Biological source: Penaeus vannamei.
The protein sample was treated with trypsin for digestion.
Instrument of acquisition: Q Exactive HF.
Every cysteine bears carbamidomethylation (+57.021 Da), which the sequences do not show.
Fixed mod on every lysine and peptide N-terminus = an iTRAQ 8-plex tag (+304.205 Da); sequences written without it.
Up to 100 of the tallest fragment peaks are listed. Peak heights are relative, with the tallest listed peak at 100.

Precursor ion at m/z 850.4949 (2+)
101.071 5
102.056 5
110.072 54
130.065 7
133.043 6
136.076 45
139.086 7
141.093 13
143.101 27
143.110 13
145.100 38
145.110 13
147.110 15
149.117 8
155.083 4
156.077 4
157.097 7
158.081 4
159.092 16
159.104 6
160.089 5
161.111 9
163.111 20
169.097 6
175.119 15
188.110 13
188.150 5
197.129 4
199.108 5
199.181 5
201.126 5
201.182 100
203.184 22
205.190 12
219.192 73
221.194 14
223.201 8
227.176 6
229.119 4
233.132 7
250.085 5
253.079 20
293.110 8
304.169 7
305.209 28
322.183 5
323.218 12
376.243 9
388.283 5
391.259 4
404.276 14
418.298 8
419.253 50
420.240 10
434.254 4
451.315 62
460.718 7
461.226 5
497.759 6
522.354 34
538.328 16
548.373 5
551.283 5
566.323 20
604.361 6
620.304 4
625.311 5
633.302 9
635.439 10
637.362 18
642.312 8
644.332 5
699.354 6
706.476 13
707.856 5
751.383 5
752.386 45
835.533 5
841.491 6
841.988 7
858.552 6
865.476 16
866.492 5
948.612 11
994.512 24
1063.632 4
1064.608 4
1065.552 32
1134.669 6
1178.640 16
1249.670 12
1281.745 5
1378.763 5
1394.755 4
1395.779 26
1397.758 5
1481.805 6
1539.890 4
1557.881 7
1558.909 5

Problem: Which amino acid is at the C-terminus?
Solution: K, that is, lysine.

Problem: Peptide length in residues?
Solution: Number of residues: 10.

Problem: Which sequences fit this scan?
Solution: NFADLEAIAK (prob. 99%)

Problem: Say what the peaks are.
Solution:
y1 451.315
y2 522.354
y3 635.439
y4 706.476
y5 835.533
y6 948.612
y7 1063.632
y8 1134.669
y9 1281.745
b1 419.253
b2 566.323
b3 637.362
b4 752.386
b5 865.476
b6 994.512
b7 1065.552
b8 1178.640
b9 1249.670
a1 391.259
a2 538.328
precursor-H2O(2+) 841.491
precursor-NH3(2+) 841.988
E immonium 102.056